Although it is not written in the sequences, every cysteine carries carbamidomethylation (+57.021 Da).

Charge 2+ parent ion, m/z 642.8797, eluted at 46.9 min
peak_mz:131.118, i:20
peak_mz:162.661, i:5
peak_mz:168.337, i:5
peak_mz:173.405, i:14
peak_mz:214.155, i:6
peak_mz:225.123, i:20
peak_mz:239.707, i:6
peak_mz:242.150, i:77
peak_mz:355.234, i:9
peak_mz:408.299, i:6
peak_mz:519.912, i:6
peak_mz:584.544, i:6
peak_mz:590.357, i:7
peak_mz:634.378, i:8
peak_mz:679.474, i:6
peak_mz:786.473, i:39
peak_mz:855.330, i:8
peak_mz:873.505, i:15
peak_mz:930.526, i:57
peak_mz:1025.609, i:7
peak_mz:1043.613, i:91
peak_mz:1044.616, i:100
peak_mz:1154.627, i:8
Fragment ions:
ion	m/z
y5+	590.357
y7+	786.473
y8+	873.505
y9+	930.526
y10+	1043.613
b2+	242.150
b3+	355.234
y10-H2O+	1025.609
b2-NH3+	225.123
a2+	214.155
y10+ 13C	1044.616
ID: LQLGSPVQLTTK
Conf.: 0.90
Calculated monoisotopic mass: 1283.7449 Da
Matched intensity: 81%
Protein match: Uncharacterized protein (FEAC_28420, A0A0D8FT56)
Location: 388-399
Protein's organism: Ferrimicrobium acidiphilum
Order not fixed by the main ion series: L1-Q2, P6-V7, Q8-K12

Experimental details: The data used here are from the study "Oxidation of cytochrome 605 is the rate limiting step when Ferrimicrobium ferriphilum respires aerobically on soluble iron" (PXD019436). Biological source: Ferrimicrobium acidiphilum DSM 19497. Sample conditions: strain: DSM 19497; material: cells. The protein sample was treated with trypsin for digestion. How were the spectra acquired? On Orbitrap Fusion, using HCD.